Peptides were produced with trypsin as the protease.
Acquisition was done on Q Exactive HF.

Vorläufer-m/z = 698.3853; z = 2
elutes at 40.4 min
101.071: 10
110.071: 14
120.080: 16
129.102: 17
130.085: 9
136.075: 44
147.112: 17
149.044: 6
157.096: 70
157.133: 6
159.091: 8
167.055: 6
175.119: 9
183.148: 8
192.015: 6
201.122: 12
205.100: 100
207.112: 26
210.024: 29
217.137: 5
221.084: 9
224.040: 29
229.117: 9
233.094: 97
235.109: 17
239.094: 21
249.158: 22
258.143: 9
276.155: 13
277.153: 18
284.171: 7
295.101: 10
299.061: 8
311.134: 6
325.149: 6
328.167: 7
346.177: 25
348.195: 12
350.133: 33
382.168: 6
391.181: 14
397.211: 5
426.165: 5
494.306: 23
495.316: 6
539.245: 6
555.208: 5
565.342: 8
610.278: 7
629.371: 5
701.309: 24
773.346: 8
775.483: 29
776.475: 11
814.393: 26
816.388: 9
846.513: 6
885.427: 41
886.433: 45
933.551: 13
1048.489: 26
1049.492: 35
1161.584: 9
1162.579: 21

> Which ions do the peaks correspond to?
147.112,y1 +K
284.171,y2 +H
494.306,y4 +PL
565.342,y5 +A
775.483,y7 +PI
846.513,y8 +A
933.551,y9 +S
235.109,b2 +SF
350.133,b3 +D
129.102,y1-H2O
130.085,y1-NH3
207.112,a2
110.071,imm H
120.080,imm F

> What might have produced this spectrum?
SFDLSAPIAPLHK - 0.99

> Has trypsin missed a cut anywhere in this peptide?
Count: 0.